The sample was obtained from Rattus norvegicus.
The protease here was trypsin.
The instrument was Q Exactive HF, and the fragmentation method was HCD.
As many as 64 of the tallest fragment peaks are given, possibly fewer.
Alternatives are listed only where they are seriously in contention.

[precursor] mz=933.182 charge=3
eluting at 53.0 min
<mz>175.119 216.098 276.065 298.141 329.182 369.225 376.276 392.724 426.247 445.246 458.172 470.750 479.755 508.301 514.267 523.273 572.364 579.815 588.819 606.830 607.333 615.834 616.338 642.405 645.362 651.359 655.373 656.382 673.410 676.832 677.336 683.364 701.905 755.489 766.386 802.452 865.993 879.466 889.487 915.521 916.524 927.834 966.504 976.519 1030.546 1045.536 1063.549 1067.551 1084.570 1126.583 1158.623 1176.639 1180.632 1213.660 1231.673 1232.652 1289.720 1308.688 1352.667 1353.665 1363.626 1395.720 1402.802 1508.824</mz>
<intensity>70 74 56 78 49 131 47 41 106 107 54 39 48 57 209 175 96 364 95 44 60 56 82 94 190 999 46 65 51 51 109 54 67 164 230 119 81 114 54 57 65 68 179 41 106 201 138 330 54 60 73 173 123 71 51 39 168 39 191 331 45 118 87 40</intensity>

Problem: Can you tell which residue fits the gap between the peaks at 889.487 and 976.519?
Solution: Delta = 87.032; match: serine (S) (residue mass 87.032).

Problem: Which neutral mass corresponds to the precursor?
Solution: Taking the proton mass 1.00728 off the m/z and then multiplying by 3 gives 2796.524 Da.

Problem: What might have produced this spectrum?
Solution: (+229.16)-QTITESSSLLLSQLTSLDPQGPPR
Estimated confidence: 99%

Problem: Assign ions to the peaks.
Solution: 175.119 y1; 369.225 y3; 426.247 y4; 651.359 y6; 766.386 y7; 879.466 y8; 966.504 y9; 1067.551 y10; 1180.632 y11; 1308.688 y12; 1395.720 y13; 1508.824 y14; 572.364 b3; 673.410 b4; 802.452 b5; 889.487 b6; 976.519 b7; 1063.549 b8; 1176.639 b9; 1289.720 b10; 1402.802 b11; 656.382 b4-NH3; 1045.536 b8-H2O; 1158.623 b9-H2O; 216.098 internal-SQ; 329.182 internal-LSQ
Apparently also in the isolation window: (+229.16)-IEGLLC(+57.02)DVTLVPGDGEEIFPVHR (3+, m/z 932.16): 508.301 y4; 642.405 b4; 655.373 y5; 755.489 b5; 915.521 b6; 1030.546 b7; 1352.667 y12